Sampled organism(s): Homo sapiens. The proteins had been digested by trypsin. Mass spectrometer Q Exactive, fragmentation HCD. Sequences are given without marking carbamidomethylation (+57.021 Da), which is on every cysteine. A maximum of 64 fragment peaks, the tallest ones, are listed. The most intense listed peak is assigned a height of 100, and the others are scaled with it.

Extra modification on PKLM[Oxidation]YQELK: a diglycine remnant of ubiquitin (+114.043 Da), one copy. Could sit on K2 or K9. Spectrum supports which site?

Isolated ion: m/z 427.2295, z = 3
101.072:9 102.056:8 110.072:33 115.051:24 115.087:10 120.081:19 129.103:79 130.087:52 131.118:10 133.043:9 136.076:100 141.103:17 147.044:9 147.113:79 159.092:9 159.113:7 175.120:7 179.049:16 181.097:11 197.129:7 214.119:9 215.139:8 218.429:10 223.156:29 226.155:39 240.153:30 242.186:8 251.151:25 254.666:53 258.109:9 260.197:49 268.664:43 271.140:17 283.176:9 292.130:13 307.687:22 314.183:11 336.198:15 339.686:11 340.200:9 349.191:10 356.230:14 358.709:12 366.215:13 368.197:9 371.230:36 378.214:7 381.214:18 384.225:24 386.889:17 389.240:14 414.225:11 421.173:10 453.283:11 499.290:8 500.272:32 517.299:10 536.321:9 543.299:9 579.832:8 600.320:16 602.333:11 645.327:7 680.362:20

Take y1+ at 147.113, y2+ at 260.197 and y5+ at 680.362: this evidence fits K2 and not K9. The modification is located at K2, i.e. PK[GG]LM[Oxidation]YQELK.

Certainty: 99%
Fragment annotation: 101.07 imm Q | 102.06 imm E | 129.10 y1-H2O+ | 130.09 y1-NH3+ | 136.08 imm Y | 147.11 y1+ | 242.19 y2-H2O+ | 260.20 y2+ | 340.20 b2+ | 371.23 y3-H2O+ | 389.24 y3+ | 421.17 internal YQE | 453.28 b3+ | 499.29 y4-H2O+ | 500.27 y4-NH3+ | 517.30 y4+ | 536.32 b4-CH4SO+ | 600.32 b4+ | 680.36 y5+